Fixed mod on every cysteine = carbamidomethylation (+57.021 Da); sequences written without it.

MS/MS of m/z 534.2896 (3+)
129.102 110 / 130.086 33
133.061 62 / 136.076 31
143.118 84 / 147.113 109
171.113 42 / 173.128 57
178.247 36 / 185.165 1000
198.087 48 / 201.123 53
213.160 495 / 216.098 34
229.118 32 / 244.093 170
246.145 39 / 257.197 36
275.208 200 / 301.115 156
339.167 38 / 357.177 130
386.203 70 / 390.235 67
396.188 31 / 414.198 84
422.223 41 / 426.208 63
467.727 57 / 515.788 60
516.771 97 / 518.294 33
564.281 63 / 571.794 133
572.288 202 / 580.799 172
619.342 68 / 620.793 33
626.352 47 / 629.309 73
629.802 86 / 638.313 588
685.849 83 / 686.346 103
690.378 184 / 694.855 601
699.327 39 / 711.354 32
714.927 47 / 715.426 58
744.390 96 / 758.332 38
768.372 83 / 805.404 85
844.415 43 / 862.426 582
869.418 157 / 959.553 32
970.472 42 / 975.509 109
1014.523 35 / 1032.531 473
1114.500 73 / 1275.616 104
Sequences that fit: {"IVIN(+0.98)QGLGDATQDKK": "very high, 98%"}
Modifications: deamidation on N4 | Molecular formula: C68H117N19O25 | Monoisotopic mass: 1599.8468 Da | Explained intensity: 84% | Cleavages seen: 14 of 14 | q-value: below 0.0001 | Protein match: Large ribosomal subunit protein uL5 (rplE, A0A0H5B2S4) | Precursor neutral mass: 1599.847 Da | Residues the ladder does not order: none
Peak annotations: {"a2": 185.17, "y13^2": 694.86, "y12^2": 638.31, "y8": 862.43, "b2": 213.16, "y10": 1032.53, "y11-17^2": 572.29, "y2": 275.21, "y6": 690.38, "y11^2": 580.80, "internal N(+0.98)Q": 244.09, "internal N(+0.98)QG": 301.12, "y11-18^2": 571.79, "internal IN(+0.98)Q": 357.18, "y1-18": 129.10, "y9": 975.51, "y1": 147.11, "y12": 1275.62, "y13-17^2": 686.35, "y10^2": 516.77, "y14^2": 744.39, "y12-17^2": 629.80, "y7": 805.40, "internal IN(+0.98)QG": 414.20, "internal GL-28": 143.12, "y13-18^2": 685.85, "y12-18^2": 629.31, "y5": 619.34, "y3": 390.24, "internal IN(+0.98)-28": 201.12, "b6": 626.35, "y8-18": 844.42, "internal GL": 171.11, "y2-18": 257.20, "y10-18": 1014.52, "internal N(+0.98)Q-28": 216.10, "y4": 518.29, "y1-17": 130.09, "internal IN(+0.98)": 229.12}

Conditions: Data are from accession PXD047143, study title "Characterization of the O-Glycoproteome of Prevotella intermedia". The sample is from Prevotella intermedia ATCC 25611 = DSM 20706. Recorded for this sample: strain: ATCC 25611. Proteins were subjected to digestion with trypsin. The measurements were made on Orbitrap Fusion Lumos.